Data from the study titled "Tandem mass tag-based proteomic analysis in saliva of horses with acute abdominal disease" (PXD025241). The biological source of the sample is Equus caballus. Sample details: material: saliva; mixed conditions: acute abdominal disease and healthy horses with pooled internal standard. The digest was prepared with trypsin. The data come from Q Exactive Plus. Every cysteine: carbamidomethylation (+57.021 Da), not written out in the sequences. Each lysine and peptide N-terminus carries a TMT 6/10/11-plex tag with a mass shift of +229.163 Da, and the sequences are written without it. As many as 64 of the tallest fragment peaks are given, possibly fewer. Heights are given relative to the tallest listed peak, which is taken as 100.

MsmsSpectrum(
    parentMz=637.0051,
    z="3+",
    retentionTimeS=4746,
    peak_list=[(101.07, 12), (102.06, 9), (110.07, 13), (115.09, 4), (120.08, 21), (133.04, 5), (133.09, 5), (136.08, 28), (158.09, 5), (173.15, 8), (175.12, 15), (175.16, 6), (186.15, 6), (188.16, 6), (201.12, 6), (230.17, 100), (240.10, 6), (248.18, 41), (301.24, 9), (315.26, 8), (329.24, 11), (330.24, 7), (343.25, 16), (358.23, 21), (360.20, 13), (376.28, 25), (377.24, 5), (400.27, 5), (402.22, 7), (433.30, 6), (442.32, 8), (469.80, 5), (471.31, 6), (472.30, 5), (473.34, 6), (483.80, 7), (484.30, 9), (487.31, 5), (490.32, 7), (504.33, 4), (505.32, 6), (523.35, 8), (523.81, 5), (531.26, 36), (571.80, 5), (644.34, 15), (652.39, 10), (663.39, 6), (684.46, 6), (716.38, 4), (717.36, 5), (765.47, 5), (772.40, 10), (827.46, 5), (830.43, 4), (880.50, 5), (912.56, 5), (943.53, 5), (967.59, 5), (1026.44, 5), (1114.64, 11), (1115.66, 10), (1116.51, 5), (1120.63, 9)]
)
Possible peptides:
  GEDIQQEDIEKF, 0.99
Modified residues: only the fixed ones
Formula: C78[13C]8H135N17[15N]2O29
Mass error: +2.7 ppm
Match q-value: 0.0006
Protein match: Lipocalin/cytosolic fatty-acid binding domain-containing protein (LOC106781327, A0A9L0T441)
Precursor neutral mass: 1907.993 Da
Cleavage: one end was not made by the enzyme
Stretches of unproven order: G1-D3, Q6-E7, K11-F12
Identified fragments: y2 = 523.35; y3 = 652.39; y4 = 765.47; y5 = 880.50; b3 = 531.26; b4 = 644.34; b5 = 772.40; imm(Q) = 101.07; imm(E) = 102.06; imm(F) = 120.08; cleaved tag = 230.17